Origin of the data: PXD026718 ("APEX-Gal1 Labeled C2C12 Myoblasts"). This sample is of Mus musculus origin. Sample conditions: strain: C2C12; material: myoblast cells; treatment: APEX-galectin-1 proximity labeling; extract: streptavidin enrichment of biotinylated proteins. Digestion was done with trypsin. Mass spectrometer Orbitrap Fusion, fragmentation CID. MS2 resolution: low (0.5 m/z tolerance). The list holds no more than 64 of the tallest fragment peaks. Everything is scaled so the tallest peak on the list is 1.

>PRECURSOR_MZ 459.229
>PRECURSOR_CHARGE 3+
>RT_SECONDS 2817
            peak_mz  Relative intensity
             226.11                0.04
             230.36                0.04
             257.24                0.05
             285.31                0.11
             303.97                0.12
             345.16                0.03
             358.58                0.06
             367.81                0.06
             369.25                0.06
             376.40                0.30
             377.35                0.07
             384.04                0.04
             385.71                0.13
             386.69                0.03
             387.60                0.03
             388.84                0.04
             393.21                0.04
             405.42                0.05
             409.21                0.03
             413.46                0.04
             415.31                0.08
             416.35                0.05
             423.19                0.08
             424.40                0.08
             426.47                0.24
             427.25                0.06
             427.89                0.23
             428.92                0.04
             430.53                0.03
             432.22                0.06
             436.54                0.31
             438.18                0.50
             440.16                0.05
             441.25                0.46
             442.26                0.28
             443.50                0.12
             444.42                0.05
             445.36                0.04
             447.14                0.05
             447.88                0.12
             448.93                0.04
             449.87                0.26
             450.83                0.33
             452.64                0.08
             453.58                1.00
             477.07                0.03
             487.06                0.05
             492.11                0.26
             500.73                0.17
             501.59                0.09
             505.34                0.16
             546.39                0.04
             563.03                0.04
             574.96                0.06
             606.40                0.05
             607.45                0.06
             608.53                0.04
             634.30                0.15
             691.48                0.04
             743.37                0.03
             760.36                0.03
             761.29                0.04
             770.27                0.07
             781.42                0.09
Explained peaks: 376.40 y1, 505.34 y2, 606.40 y3, 449.87 y5++, 770.27 b7, 385.71 b7++, 436.54 b8++, 500.73 b9++, 303.97 y3++ or b6++, 453.58 p-H2O+++, 377.35 y1 M+1
Candidate: HGPDAEYTEK(tmt)
Confidence: 0.80